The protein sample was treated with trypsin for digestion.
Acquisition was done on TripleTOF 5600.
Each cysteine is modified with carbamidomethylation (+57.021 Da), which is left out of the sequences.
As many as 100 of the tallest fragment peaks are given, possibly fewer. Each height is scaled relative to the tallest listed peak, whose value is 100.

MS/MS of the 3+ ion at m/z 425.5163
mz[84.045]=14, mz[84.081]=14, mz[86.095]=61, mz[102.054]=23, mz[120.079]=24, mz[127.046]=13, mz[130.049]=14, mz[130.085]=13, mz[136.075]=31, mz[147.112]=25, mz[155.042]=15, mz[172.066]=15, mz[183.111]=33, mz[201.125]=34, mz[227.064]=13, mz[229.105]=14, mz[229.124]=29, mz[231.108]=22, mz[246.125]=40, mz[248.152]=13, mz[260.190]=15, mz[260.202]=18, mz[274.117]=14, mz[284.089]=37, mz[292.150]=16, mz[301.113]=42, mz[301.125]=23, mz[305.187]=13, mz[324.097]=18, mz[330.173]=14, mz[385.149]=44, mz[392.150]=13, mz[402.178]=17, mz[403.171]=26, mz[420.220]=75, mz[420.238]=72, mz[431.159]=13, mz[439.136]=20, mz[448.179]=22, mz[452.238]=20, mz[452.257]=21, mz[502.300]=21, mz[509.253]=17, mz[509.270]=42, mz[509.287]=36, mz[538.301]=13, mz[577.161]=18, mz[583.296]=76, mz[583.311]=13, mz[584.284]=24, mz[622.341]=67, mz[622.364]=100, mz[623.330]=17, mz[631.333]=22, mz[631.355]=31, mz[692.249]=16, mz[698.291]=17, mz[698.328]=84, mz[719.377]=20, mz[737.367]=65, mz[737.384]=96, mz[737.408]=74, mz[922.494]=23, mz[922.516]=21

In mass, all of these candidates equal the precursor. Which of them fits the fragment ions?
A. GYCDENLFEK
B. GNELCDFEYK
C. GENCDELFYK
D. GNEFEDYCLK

GNEFEDYCLK, option D. b and y ion matches: 1 for A, 2 for B, 3 for C and 9 for D.

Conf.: 99%
Matched peaks: 84.045 [imm. E-H2O]; 84.081 [imm. K-NH3]; 86.095 [imm. L/I]; 102.054 [imm. E]; 120.079 [imm. F]; 130.085 [y1-NH3]; 136.075 [imm. Y]; 147.112 [y1]; 155.042 [b2-NH3]; 260.202 [y2]; 284.089 [b3-NH3]; 292.150 [y4++]; 301.113 [b3]; 420.220 [y3]; 431.159 [b4-NH3]; 448.179 [b4]; 583.296 [y4]; 692.249 [b6]; 698.328 [y5]